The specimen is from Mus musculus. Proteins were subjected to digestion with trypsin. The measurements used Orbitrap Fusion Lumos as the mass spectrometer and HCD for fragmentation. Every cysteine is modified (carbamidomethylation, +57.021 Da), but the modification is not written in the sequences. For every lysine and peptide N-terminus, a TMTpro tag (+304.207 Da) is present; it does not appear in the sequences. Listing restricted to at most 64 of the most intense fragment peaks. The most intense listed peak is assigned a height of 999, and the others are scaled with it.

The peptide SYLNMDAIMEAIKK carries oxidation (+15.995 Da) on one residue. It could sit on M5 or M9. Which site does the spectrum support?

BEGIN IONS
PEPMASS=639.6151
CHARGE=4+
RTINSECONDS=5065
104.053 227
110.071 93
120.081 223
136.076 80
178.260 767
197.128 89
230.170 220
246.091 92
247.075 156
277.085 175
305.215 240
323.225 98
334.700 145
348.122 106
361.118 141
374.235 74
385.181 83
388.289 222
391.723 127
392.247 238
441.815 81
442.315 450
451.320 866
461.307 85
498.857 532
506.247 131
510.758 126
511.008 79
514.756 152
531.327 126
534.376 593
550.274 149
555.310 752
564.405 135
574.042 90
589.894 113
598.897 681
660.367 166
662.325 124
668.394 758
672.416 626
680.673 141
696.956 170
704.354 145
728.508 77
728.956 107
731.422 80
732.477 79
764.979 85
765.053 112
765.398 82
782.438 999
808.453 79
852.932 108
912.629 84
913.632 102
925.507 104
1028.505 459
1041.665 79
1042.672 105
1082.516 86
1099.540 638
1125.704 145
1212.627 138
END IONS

The site that agrees with y6(2+) at 672.416, b6 at 1028.505 and b7 at 1099.540 is M9 and not M5. Site assignment: M9 (SYLNMDAIM[+15.9949]EAIKK).

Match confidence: 0.99
Interpreted peaks:
104.053  Imm-M
136.076  Imm-Y
246.091  int(NM)
247.075  int(MD)
277.085  int(M[+15.9949]E)
305.215  cleaved tag
348.122  int(M[+15.9949]EA)
361.118  int(NMD)
392.247  b1
442.315  y2(2+)
451.320  y1
498.857  y3(2+)
534.376  y4(2+)
555.310  b2
589.894  y5-H2O(2+)
598.897  y5(2+)
668.394  b3
672.416  y6(2+)
696.956  y7-CH4SO(2+)
728.956  y7(2+)
782.438  b4
1028.505  b6
1082.516  b7-NH3
1099.540  b7
1212.627  b8